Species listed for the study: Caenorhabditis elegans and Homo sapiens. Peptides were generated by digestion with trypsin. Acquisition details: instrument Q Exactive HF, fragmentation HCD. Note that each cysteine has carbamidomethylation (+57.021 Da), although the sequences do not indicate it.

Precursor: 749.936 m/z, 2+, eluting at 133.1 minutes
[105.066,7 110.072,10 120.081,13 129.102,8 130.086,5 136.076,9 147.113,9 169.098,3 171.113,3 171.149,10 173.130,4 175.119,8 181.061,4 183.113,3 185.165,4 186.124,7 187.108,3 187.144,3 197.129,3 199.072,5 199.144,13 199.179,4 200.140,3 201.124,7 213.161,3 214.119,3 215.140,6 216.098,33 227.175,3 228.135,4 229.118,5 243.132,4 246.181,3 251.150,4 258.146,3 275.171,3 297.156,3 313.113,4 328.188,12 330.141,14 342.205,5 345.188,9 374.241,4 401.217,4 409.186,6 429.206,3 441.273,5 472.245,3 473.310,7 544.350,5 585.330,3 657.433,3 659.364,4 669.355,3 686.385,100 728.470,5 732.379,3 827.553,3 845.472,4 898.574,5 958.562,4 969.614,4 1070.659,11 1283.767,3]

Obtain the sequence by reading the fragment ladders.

Precursor neutral mass is 1497.857 Da (m/z 749.936, charge state 2+).

y ladder, read from the C-terminal end, beginning with water plus a proton (19.018):
y1 147.113: +128.095 = K
y2 246.181: +99.068 = V
y4 473.310: +227.129 = perhaps A + R, or L/I + N, or Q + V (order unknown)
y5 544.350: +71.040 = A
y6 657.433: +113.083 = L/I
y7 728.470: +71.037 = A
y9 898.574: +170.104 = perhaps A + V, or G + L/I (order unknown)
y10 969.614: +71.040 = A
y11 1070.659: +101.045 = T
y13 1283.767: +213.108 = perhaps G + R, or N + V (order unknown)
From the last y ion to the intact peptide (MH+): 215.10 = perhaps N + T, or Q + S (order unknown)

The b series goes from the N-terminus, and its starting value is a proton (1.007):
b2 216.098: +215.091 = perhaps N + T, or Q + S (order unknown)
b3 330.141: +114.043 = N
b4 429.206: +99.065 = V

From these steps alone: <215.091>NVTA<170.104>ALA<227.129>VK. L stands for leucine or isoleucine, which have the same mass.

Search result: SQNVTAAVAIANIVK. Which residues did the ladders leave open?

SQ accounts for the 215.091 gap (calc. 215.091).
AV accounts for the 170.104 gap (calc. 170.106).
NI accounts for the 227.129 gap (calc. 227.127).
Total: 1497.851 Da calculated, 1497.857 Da from the precursor.

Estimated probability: 99%
Matched peaks: y_1 +K at 147.113 | y_2 +V at 246.181 | y_4 +NI at 473.310 | y_5 +A at 544.350 | y_6 +I at 657.433 | y_7 +A at 728.470 | y_9 +AV at 898.574 | y_10 +A at 969.614 | y_11 +T at 1070.659 | y_13 +NV at 1283.767 | b_2 +SQ at 216.098 | b_3 +N at 330.141 | b_4 +V at 429.206 | y_1-H2O at 129.102 | y_1-NH3 at 130.086 | y_9-NH3++ at 441.273 | b_2-NH3 at 199.072 | b_3-NH3 at 313.113 | a_4 at 401.217